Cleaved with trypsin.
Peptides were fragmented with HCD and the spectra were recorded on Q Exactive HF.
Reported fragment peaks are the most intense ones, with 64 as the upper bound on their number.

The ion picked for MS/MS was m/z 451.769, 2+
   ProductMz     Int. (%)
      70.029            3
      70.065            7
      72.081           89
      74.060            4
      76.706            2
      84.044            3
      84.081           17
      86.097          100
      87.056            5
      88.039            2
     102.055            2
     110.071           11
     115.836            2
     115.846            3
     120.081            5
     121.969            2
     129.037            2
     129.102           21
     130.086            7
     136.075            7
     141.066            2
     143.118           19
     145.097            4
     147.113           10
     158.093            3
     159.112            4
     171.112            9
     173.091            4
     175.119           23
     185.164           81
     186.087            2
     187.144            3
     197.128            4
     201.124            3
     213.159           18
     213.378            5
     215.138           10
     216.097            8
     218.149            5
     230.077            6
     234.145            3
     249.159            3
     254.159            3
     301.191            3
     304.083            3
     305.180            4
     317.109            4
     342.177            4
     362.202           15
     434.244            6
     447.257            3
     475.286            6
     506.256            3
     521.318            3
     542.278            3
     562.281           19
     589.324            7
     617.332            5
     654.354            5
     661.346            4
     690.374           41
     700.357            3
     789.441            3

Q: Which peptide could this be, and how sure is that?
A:
1. LVTNIGGTK (prob. 0.99)

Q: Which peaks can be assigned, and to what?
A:
mz,ion
72.081,immonium V
74.060,immonium T
84.081,immonium K-NH3
86.097,immonium L/I
87.056,immonium N
129.102,y1-H2O
130.086,y1-NH3
143.118,internal IG-CO
147.113,y1
171.112,internal IG
173.091,y4-NH3²⁺
185.164,a2
201.124,internal VT
213.159,b2
216.097,internal TN
305.180,y3
342.177,internal NIGG
362.202,y4
475.286,y5
589.324,y6
690.374,y7
789.441,y8

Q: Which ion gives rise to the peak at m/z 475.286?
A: The ion observed at m/z 475.286 is y5. It represents the last 5 residues (IGGTK), charge 1+.

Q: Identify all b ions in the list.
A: b2.

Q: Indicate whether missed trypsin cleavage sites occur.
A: None.